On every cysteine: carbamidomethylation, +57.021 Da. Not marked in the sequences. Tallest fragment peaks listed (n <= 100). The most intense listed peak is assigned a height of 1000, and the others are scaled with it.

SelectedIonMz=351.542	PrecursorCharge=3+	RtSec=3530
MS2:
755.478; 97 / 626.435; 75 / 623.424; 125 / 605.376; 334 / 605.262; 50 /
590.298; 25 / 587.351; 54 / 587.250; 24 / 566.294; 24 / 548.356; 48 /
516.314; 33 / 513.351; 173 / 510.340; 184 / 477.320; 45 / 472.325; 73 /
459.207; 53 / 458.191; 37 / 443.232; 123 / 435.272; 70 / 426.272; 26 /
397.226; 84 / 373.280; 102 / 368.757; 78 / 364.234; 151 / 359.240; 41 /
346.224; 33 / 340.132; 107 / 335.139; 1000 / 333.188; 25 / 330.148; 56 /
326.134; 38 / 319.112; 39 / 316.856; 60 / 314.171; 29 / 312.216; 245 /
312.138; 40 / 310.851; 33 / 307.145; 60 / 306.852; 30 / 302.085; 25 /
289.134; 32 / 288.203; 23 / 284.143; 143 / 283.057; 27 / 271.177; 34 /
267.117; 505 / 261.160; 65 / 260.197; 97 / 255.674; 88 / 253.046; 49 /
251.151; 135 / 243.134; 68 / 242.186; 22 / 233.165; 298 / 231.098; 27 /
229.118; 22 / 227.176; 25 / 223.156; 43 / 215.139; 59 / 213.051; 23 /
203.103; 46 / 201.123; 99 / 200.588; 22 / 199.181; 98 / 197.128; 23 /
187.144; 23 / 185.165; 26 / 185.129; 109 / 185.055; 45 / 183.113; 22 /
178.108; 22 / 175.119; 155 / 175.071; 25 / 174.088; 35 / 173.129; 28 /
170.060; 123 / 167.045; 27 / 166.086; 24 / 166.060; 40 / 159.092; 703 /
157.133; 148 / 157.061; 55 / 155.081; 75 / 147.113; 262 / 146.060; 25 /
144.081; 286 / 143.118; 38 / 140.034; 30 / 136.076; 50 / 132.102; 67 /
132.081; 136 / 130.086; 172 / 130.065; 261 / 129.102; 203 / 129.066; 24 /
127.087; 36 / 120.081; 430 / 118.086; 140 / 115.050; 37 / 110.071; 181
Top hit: NSDILHLLK
Confidence: high
Modifications: none
Theoretical neutral mass: 1051.6026 Da
Intensity explained: 19%
From protein: 23S rRNA (Guanosine(2251)-2'-O)-methyltransferase RlmB (rlmB, A0A857DGJ7)
Taxon: Dehalobacter restrictus
Residues the ladder does not order: N1-S2
Marked peaks:
* 110.071 = imm H
* 129.102 = y1-H2O
* 130.086 = y1-NH3
* 147.113 = y1
* 174.088 = a2
* 185.055 = b2-NH3
* 187.144 = y3^2
* 242.186 = y2-H2O
* 255.674 = y4^2
* 260.197 = y2
* 312.216 = y5^2
* 368.757 = y6^2
* 373.280 = y3
* 426.272 = y7^2
* 510.340 = y4
* 623.424 = y5

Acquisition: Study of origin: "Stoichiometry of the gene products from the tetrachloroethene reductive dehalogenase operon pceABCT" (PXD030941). Organism of origin: Dehalobacter restrictus. Cell-free extracts and soluble and membrane fractions from cultures grown on H2 with tetrachloroethene were analysed by discovery shotgun proteomics. These runs guided peptide selection for a targeted, heavy-peptide quantification. Digestion protease: trypsin. Note that the data were acquired on Orbitrap Exploris 480 with HCD fragmentation.